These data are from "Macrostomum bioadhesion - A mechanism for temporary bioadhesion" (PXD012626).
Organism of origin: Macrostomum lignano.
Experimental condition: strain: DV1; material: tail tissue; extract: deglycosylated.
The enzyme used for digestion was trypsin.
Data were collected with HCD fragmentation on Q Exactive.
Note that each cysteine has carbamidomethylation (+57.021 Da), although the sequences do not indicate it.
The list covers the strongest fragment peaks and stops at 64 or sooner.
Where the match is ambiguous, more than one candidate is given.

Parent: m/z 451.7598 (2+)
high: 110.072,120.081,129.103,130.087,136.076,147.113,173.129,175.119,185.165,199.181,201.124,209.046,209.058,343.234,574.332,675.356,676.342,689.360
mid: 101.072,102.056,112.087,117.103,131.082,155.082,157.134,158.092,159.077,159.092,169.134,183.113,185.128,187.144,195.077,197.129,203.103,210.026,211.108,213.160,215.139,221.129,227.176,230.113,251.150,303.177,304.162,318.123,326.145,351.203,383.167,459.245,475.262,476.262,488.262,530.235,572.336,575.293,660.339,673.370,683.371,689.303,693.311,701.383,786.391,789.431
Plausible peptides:
1. IITSHGFK - 0.99
Chemical formula: C42H67N11O11
Monoisotopic mass: 901.5022 Da
Error: +3.2 ppm
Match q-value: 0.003
Order taken from the database: G6-F7
Peak identities: 110.072 imm H; 120.081 imm F; 129.103 y1-H2O; 130.087 y1-NH3; 147.113 y1; 199.181 a2; 227.176 b2; 326.145 internal TSH; 351.203 y3; 383.167 internal TSHG; 488.262 y4; 575.293 y5; 676.342 y6; 789.431 y7